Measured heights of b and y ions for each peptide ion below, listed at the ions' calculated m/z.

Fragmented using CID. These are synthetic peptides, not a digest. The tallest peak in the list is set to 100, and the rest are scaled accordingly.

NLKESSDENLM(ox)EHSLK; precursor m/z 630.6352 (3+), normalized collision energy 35
```text
228.134 7 = b2
260.197 2 = y2
347.229 8 = y3
356.229 3 = b3
380.687 2 = y6 2+
437.229 7 = y7 2+
452.206 7 = b8 2+
484.288 8 = y4
485.272 10 = b4
494.250 26 = y8 2+
509.228 8 = b9 2+
558.771 30 = y9 2+
565.770 16 = b10 2+
613.330 26 = y5
616.285 5 = y10 2+
659.336 5 = b6
703.317 21 = y12 2+
703.809 5 = b12 2+
760.366 28 = y6
767.838 49 = y13 2+
772.338 10 = b13 2+
774.363 16 = b7
815.854 7 = b14 2+
831.886 100 = y14 2+
872.396 16 = b15 2+
873.450 10 = y7
888.428 3 = y15 2+
903.405 11 = b8
987.493 3 = y8
1017.448 10 = b9
```

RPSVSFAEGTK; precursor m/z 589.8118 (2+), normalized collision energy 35
```text
248.160 6 = y2
254.161 6 = b2
305.182 47 = y3
373.203 6 = b7 2+
434.225 12 = y4
437.725 28 = b8 2+
440.262 6 = b4
466.235 6 = b9 2+
505.262 9 = y5
511.761 3 = y10 2+
516.759 6 = b10 2+
527.294 6 = b5
652.330 3 = y6
674.362 19 = b6
739.362 6 = y7
745.399 38 = b7
838.430 3 = y8
874.442 100 = b8
925.463 6 = y9
931.463 28 = b9
1022.515 28 = y10
1032.511 41 = b10
```

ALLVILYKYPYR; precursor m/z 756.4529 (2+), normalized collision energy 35
```text
298.213 21 = b3
397.281 29 = b4
435.235 23 = y3
445.232 1 = y6 2+
501.774 3 = y7 2+
510.365 29 = b5
558.316 16 = y8 2+
598.298 100 = y4
607.850 21 = y9 2+
623.449 18 = b6
664.392 26 = y10 2+
720.934 6 = y11 2+
726.393 42 = y5
786.512 17 = b7
889.457 78 = y6
914.607 4 = b8
1002.541 61 = y7
1077.671 15 = b9
1115.625 45 = y8
1214.693 10 = y9
1327.777 2 = y10
1337.787 3 = b11
```

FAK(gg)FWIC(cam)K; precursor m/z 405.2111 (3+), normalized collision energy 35
```text
147.113 3 = y1
210.617 7 = y3 2+
219.113 20 = b2
231.129 6 = b3 2+
303.657 26 = y4 2+
304.663 22 = b4 2+
307.143 24 = y2
377.191 17 = y5 2+
397.703 62 = b5 2+
420.228 100 = y3
454.245 4 = b6 2+
461.251 13 = b3
498.260 54 = y6 2+
533.779 12 = y7 2+
534.260 8 = b7 2+
606.307 38 = y4
608.319 46 = b4
753.375 5 = y5
794.398 5 = b5
```

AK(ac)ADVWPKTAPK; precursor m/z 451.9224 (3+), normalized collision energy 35
```text
242.150 14 = b2
244.166 1 = y2
313.187 3 = b3
321.203 4 = y6 2+
357.184 2 = b6 2+
414.242 4 = y7 2+
416.250 1 = y4
428.214 13 = b4
463.777 11 = y8 2+
521.290 10 = y9 2+
527.282 4 = b5
555.801 1 = b10 2+
556.809 100 = y10 2+
641.398 17 = y6
641.861 7 = y11 2+
713.362 2 = b6
827.477 1 = y7
```

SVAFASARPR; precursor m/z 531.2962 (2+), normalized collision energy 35
```text
175.119 12 = y1
187.108 29 = b2
258.145 32 = b3
272.172 36 = y2
293.675 7 = y5 2+
329.193 12 = y6 2+
402.727 37 = y7 2+
405.213 8 = b4
428.273 10 = y3
438.246 100 = y8 2+
444.240 68 = b9 2+
476.250 7 = b5
487.780 20 = y9 2+
499.310 25 = y4
563.282 5 = b6
586.342 39 = y5
634.320 2 = b7
657.379 49 = y6
790.421 42 = b8
804.448 25 = y7
875.485 22 = y8
887.473 10 = b9
```